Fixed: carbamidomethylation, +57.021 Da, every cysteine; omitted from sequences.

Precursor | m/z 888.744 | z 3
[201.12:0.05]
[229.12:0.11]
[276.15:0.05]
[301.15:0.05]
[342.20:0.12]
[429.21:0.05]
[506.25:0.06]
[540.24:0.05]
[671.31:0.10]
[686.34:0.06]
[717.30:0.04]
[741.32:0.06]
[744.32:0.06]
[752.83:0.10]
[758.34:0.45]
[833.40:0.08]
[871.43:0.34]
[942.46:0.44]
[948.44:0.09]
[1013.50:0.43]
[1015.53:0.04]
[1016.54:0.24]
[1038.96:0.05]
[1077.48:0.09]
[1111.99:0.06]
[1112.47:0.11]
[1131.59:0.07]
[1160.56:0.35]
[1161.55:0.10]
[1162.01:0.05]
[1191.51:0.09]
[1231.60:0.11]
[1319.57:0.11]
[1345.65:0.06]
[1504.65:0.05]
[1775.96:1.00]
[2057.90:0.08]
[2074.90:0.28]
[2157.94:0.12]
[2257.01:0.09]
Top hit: KPEETTFDENQNAFAAISNQQGD(-h2o)K
ID confidence: good
Modified residues: dehydration on D23
Molecular formula: C113H170N32O43
Calculated mass: 2663.2100 Da
Backbone bonds with an ion: 14 of 23
Protein match: Fucose-specific lectin (SMACR_08704, A0A8S8ZP26)
Protein positions: 104-127
Ion assignments:
mz,ion
201.12,internal IS
301.15,y3
429.21,y4
540.24,y5-NH3
671.31,y6
686.34,b6
717.30,b12²⁺
741.32,y7-NH3
744.32,b13-NH3²⁺
752.83,b13²⁺
758.34,y7
833.40,b7
871.43,y8
942.46,y9
1013.50,y10
1077.48,b9
1160.56,y11
1191.51,b10
1231.60,y12
1319.57,b11
1345.65,y13
1504.65,b13

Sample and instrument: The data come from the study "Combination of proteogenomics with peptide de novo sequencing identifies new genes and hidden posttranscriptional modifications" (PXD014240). Species of origin: Sordaria macrospora. Experimental condition: strain: R19027 (wild type); genotype: wild type; genome: PRJNA391581; material: mycelium; time: 7 days; medium: BMM liquid medium; method: trypsin digestion, pH 8. Enzyme used for proteolysis: trypsin.